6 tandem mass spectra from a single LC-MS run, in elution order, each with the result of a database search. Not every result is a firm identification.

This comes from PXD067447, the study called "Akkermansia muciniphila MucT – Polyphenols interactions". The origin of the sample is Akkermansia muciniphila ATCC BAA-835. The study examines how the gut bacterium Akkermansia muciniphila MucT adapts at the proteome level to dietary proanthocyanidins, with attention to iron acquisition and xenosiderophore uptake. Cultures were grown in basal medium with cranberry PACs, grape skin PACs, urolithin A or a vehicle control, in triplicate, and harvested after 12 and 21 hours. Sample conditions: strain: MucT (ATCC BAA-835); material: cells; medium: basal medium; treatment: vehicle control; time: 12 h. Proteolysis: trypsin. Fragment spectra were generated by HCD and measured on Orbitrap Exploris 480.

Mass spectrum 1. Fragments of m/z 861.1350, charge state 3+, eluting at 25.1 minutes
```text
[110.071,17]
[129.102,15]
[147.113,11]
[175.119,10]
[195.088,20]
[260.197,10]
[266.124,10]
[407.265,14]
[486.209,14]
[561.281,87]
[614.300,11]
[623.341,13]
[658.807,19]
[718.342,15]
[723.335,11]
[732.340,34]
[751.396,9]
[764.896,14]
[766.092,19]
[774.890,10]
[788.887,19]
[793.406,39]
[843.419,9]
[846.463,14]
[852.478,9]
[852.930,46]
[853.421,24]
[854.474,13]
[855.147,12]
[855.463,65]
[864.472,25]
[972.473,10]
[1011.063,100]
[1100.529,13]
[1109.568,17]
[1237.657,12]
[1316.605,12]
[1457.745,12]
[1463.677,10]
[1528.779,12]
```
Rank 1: VADRLIGEGRVEVNGKVIDTPGMR
Probability: 0.60
Could also be: other - 0.40
Peak identities: [(175.119, "y1 +R"), (561.281, "y5"), (864.472, "y16^2"), (766.092, "y21^3"), (854.474, "b8"), (1011.063, "b19^2"), (855.463, "precursor-17^3")]
Likely also present: HGAGYKNMLQSEFIK (2+, m/z 861.93): y1 147.113, b2 195.088, y2 260.197, b3 266.124, y3 407.265, b5 486.209, y5 623.341, y6 751.396, b9 972.473, b10 1100.529, y9 1109.568, y10 1237.657, b12 1316.605, y12 1457.745, b13 1463.677, y13 1528.779

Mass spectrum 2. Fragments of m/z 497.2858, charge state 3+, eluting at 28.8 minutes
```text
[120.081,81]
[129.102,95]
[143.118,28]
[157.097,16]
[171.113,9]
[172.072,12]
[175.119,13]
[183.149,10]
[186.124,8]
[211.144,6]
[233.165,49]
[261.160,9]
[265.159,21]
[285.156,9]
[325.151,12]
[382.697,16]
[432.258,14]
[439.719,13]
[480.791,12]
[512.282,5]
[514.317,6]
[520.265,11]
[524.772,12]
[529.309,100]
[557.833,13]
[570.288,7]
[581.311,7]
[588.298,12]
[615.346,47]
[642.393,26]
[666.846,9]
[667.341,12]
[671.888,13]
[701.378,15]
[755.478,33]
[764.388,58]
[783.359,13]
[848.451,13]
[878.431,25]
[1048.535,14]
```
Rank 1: FLDSSGKLLPGISR
Probability: 0.99
Could also be: none
Organism: Akkermansia muciniphila | Order not fixed by the main ion series: S5-K7, G11-S13
Peak identities: [(175.119, "y1 +R"), (432.258, "y4 +GIS"), (529.309, "y5 +P"), (265.159, "y5^2"), (642.393, "y6 +L"), (755.478, "y7 +L"), (514.317, "y10^2 +SGK"), (557.833, "y11^2 +S"), (615.346, "y12^2 +D"), (671.888, "y13^2 +L"), (261.160, "b2 +FL"), (848.451, "b8"), (512.282, "y5-17"), (233.165, "a2"), (143.118, "int GI-28"), (171.113, "int GI"), (183.149, "int LP-28"), (186.124, "int GK"), (211.144, "int LP"), (120.081, "Imm-F")]
Likely also present: GVGNLGLNPFNCKR (3+, m/z 496.93): b2 157.097, y4 520.265, y6 764.388, y7 878.431, y9 1048.535

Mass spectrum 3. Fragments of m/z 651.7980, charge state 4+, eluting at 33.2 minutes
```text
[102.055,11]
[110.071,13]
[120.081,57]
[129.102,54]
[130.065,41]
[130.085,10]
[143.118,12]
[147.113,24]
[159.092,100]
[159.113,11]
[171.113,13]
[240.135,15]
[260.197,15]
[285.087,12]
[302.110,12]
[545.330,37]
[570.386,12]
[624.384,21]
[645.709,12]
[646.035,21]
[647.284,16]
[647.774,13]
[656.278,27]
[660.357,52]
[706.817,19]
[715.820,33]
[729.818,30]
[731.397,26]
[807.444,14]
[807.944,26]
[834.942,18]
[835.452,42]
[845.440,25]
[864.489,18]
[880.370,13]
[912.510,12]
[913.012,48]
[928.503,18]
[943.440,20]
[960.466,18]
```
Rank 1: EKVENEHDWSGFWDNADGEVLK
Probability: 0.90
Could also be: none
Organism: Akkermansia muciniphila | Order not fixed by the main ion series: E1-G11, G18-V20
Peak identities: [(147.113, "y1 +K"), (260.197, "y2 +L"), (545.330, "y5 +GEV"), (660.357, "y6 +D"), (731.397, "y7 +A"), (845.440, "y8 +N"), (960.466, "y9 +D"), (656.278, "b11^2"), (729.818, "b12^2 +F"), (880.370, "b14^2 +WD"), (129.102, "y1-18"), (130.085, "y1-17"), (943.440, "y9-17"), (240.135, "b2-18"), (647.774, "b11-17^2"), (102.055, "a1"), (110.071, "Imm-H"), (120.081, "Imm-F"), (159.092, "Imm-W")]

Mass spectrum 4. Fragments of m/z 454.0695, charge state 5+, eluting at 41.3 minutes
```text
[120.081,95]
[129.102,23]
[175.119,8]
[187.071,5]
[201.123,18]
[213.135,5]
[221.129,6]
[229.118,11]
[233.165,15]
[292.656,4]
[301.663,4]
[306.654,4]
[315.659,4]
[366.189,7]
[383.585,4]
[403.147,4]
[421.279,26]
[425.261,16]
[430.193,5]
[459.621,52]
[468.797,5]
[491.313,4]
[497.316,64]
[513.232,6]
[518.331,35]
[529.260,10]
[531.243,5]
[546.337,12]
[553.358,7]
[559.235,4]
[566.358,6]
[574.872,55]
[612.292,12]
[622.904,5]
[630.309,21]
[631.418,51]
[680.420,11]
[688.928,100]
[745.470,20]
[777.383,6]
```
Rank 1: VKGEDTFLDLIVRQVKHLR
Probability: 0.99
Could also be: none
Organism: Akkermansia muciniphila | Order not fixed by the main ion series: V1-D5, R13-V15, H17-L18
Peak identities: [(175.119, "y1 +R"), (425.261, "y3 +HL"), (213.135, "y3^2"), (553.358, "y4 +K"), (468.797, "y7^2 +RQV"), (518.331, "y8^2 +V"), (574.872, "y9^2 +I"), (383.585, "y9^3"), (631.418, "y10^2 +L"), (421.279, "y10^3"), (688.928, "y11^2 +D"), (459.621, "y11^3"), (745.470, "y12^2 +L"), (497.316, "y12^3"), (546.337, "y13^3 +F"), (529.260, "b5"), (630.309, "b6 +T"), (315.659, "b6^2"), (777.383, "b7 +F"), (566.358, "y9-17^2"), (622.904, "y10-17^2"), (680.420, "y11-17^2"), (612.292, "b6-18"), (306.654, "b6-18^2"), (187.071, "int GE"), (201.123, "int LD-28"), (229.118, "int LD"), (403.147, "int GEDT"), (430.193, "int KGED"), (120.081, "Imm-F")]

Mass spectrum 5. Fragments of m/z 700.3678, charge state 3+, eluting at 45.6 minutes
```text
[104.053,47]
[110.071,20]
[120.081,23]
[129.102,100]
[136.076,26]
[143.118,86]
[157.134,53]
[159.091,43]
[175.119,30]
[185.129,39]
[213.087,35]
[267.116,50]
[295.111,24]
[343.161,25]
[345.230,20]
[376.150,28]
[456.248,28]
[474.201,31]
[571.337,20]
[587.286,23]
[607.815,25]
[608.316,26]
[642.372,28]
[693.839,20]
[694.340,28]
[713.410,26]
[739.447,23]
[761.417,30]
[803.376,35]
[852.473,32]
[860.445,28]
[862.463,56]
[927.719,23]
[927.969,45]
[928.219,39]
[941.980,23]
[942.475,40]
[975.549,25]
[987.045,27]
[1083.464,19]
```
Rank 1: MYTPEFKNILTSTLDGLR
Probability: 0.90
Could also be: none
Organism: Akkermansia muciniphila | Order not fixed by the main ion series: M1-Y2, P4-I9, S12-L17
Peak identities: [(175.119, "y1 +R"), (761.417, "y7"), (862.463, "y8 +T"), (975.549, "y9 +L"), (852.473, "y15^2"), (295.111, "b2 +MY"), (267.116, "a2"), (104.053, "Imm-M"), (120.081, "Imm-F"), (136.076, "Imm-Y")]

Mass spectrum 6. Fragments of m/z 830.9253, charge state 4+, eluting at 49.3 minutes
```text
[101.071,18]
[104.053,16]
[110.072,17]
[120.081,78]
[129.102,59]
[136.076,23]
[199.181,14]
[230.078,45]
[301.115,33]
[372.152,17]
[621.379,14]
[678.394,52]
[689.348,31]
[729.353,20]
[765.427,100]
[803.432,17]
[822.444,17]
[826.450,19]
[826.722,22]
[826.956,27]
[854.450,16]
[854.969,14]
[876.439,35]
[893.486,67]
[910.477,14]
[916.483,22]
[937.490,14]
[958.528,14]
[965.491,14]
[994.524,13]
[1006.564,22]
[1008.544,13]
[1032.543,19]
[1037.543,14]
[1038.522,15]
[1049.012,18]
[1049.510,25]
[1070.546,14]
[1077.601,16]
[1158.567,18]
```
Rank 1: DNAAAGAFYRELAEKFPSSAFALQSGGYLLR
Probability: 0.90
Could also be: none
Organism: Akkermansia muciniphila | Order not fixed by the main ion series: D1-N2, A5-A20, G27-R31
Peak identities: [(621.379, "y5"), (678.394, "y6 +G"), (765.427, "y7 +S"), (893.486, "y8 +Q"), (1006.564, "y9 +L"), (1077.601, "y10 +A"), (230.078, "b2 +DN"), (301.115, "b3 +A"), (372.152, "b4 +A"), (1049.012, "b20^2"), (101.071, "Imm-Q"), (120.081, "Imm-F"), (136.076, "Imm-Y"), (1049.510, "b20^2 13C")]